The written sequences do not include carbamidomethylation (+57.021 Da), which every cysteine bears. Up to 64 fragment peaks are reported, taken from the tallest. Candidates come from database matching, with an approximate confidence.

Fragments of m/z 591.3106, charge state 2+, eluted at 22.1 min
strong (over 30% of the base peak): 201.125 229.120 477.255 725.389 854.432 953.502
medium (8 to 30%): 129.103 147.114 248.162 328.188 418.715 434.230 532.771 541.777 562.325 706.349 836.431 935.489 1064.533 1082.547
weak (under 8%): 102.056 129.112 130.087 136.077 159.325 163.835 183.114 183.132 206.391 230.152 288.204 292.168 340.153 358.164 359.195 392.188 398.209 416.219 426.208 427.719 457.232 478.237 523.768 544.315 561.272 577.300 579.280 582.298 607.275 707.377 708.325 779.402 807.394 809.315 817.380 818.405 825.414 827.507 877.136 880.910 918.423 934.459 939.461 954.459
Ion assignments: 102.06 immonium E | 129.10 y1-H2O | 130.09 y1-NH3 | 136.08 immonium Y | 147.11 y1 | 201.13 a2 | 229.12 b2 | 230.15 y2-H2O | 248.16 y2 | 292.17 YK internal | 328.19 b3 | 340.15 Q[+0.9840]VE-H2O internal | 358.16 Q[+0.9840]VE internal | 359.20 y3-H2O | 416.22 y4-H2O | 418.72 y7-H2O 2+ | 427.72 y7 2+ | 434.23 y4 | 457.23 b4 | 477.26 y8 2+ | 478.24 EYKG internal | 532.77 y9-H2O 2+ | 541.78 y9 2+ | 544.32 y5-H2O | 562.33 y5 | 707.38 y6-H2O | 725.39 y6 | 854.43 y7 | 934.46 b8 | 935.49 y8-H2O | 953.50 y8 | 1064.53 y9-H2O | 1082.55 y9
Suggested sequence: VQ[+0.9840]VEYKGETK (almost certain, 99%)
Modified residues: deamidation on Q2; Calculated monoisotopic mass: 1180.5976 Da; Mass error: +7.7 ppm; Share of listed intensity explained: 86%; Bonds covered: 8 of 9; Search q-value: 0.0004; Stretches of unproven order: G7-E8

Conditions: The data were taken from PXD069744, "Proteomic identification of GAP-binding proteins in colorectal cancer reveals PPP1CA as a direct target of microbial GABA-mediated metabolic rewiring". The origin of the sample is Homo sapiens. The peptides come from proteins digested with trypsin. Which instrument and fragmentation? Orbitrap Fusion Lumos and HCD.